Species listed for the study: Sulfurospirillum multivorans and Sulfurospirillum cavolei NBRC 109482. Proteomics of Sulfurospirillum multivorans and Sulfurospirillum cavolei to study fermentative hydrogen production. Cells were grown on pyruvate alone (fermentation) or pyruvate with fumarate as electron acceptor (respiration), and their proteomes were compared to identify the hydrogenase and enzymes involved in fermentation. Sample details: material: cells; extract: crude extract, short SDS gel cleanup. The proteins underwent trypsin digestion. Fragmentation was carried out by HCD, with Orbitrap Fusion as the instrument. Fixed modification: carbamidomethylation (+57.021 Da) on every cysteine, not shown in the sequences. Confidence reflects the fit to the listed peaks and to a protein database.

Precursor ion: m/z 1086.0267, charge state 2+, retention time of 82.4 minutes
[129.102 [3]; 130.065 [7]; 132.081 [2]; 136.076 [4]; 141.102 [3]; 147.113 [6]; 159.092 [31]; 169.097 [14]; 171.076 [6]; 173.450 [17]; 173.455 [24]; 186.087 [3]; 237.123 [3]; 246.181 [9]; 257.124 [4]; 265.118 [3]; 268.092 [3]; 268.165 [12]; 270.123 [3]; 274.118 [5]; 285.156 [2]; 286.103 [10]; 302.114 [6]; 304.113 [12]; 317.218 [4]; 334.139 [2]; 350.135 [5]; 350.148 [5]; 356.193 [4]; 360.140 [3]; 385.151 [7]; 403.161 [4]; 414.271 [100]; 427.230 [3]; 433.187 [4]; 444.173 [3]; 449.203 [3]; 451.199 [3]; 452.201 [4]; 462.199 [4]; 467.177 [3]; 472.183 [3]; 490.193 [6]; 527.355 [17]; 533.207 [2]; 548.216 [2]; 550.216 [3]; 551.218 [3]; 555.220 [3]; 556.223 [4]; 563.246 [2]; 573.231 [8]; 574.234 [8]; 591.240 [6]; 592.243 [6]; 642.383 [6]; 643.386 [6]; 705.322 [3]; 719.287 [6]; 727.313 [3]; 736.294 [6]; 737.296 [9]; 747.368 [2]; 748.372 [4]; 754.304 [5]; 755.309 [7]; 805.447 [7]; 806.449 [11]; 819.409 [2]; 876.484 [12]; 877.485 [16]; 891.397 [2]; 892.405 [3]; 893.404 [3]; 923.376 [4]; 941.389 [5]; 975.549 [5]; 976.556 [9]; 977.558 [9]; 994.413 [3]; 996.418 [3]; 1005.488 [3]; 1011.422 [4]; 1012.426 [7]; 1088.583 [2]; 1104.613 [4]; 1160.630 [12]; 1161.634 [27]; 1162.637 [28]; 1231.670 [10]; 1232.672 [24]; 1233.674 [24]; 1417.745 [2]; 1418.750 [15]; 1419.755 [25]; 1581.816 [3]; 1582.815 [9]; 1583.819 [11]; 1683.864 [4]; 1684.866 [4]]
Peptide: STDWTYWAGQVAYDIPAVK - near certain, 99%
Modified residues: none
Chemical formula: C102H143N23O30
Precursor error: +0.8 ppm
Protein's organism: Sulfurospirillum multivorans
Order taken from the database: S1-D3, G9-Q10
Fragment matches: {"147.113": "y1", "246.181": "y2", "317.218": "y3", "414.271": "y4", "527.355": "y5", "642.383": "y6", "805.447": "y7", "876.484": "y8", "975.549": "y9", "1160.630": "y11", "1231.670": "y12", "1417.745": "y13", "304.113": "b3", "490.193": "b4", "591.240": "b5", "754.304": "b6", "1011.422": "b8", "129.102": "y1-H2O", "171.076": "b2-H2O", "286.103": "b3-H2O", "472.183": "b4-H2O", "573.231": "b5-H2O", "736.294": "b6-H2O", "462.199": "a4", "563.246": "a5", "257.124": "int(AGQ)", "268.165": "int(PAV)", "285.156": "int(GQV)", "350.135": "int(AYD)", "356.193": "int(AGQV)", "385.151": "int(TDW-H2O)", "403.161": "int(TDW)", "433.187": "int(WTY-H2O)", "449.203": "int(VAYD)", "451.199": "int(WTY)", "136.076": "imm. Y", "159.092": "imm. W"}